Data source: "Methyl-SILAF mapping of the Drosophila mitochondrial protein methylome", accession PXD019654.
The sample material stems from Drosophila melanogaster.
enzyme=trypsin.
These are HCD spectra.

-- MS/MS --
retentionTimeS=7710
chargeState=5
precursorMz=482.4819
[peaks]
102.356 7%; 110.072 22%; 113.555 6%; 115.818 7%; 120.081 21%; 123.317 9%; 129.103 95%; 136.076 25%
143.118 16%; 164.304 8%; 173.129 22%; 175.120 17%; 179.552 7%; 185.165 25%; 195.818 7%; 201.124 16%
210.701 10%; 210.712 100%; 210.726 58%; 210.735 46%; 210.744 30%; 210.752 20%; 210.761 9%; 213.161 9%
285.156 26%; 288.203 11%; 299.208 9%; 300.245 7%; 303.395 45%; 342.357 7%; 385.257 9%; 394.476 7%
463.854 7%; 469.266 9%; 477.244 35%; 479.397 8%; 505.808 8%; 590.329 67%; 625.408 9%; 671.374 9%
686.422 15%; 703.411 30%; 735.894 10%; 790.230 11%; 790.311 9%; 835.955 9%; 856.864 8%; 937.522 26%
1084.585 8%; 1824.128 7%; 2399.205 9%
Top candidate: VLKNGLLSLEKEFPHILNSTR
Assignment confidence: high
Chemical formula: C109H182N30O31
Precursor mass error: +6.0 ppm
Bond coverage: 11 of 20
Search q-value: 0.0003
Precursor neutral mass: 2407.373 Da
Order not fixed by the main ion series: V1-L2, K3-L6, S8-L9, K11-E12, P14-H15, N18-T20
Matched peaks: 110.072 = imm(H); 120.081 = imm(F); 175.120 = y1; 185.165 = a2; 213.161 = b2; 285.156 = internal NGL; 469.266 = y8²⁺; 477.244 = y4; 590.329 = y5; 625.408 = b6; 671.374 = y11²⁺; 703.411 = y6; 735.894 = y12²⁺; 835.955 = y14²⁺; 937.522 = y8; 1084.585 = y9